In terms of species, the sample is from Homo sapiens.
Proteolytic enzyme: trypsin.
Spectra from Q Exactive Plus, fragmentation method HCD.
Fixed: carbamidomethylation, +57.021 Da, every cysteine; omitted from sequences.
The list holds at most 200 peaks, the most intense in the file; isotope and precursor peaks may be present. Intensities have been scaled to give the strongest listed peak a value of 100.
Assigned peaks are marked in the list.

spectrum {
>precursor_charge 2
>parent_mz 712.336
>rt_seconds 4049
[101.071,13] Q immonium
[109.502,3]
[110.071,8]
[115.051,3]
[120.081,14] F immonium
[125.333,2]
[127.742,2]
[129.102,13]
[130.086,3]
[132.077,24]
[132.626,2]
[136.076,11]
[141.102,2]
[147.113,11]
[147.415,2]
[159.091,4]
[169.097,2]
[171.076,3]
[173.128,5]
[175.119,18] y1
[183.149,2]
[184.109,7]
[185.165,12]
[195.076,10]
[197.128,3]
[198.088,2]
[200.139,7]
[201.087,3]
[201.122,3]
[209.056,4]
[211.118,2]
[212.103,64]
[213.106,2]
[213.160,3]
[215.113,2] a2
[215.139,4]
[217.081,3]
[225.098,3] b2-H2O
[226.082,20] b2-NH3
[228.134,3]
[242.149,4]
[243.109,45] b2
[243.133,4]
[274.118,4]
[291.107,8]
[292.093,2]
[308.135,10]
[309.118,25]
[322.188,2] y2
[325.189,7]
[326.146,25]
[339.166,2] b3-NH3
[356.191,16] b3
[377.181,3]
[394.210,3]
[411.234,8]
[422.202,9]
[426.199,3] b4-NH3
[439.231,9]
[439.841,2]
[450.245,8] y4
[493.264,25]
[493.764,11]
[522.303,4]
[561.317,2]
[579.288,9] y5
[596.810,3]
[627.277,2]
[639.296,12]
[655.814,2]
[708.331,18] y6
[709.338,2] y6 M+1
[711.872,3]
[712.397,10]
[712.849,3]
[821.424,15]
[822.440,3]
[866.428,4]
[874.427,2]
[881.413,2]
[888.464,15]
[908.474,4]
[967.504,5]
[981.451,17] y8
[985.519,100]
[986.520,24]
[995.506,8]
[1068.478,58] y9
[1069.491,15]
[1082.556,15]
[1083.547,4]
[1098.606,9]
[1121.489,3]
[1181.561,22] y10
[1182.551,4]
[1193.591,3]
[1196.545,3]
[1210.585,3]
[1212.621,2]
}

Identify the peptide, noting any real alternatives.
NQISCIEEGAFR (confidence 0.99)
Apparently also in the isolation window: NPNLPPETVDSLK/2 at m/z 712.37, with 147.113 [y1] | 212.103 [b2] | 326.146 [b3] | 439.231 [b4] | 888.464 [y8] | 985.519 [y9] | 1098.606 [y10]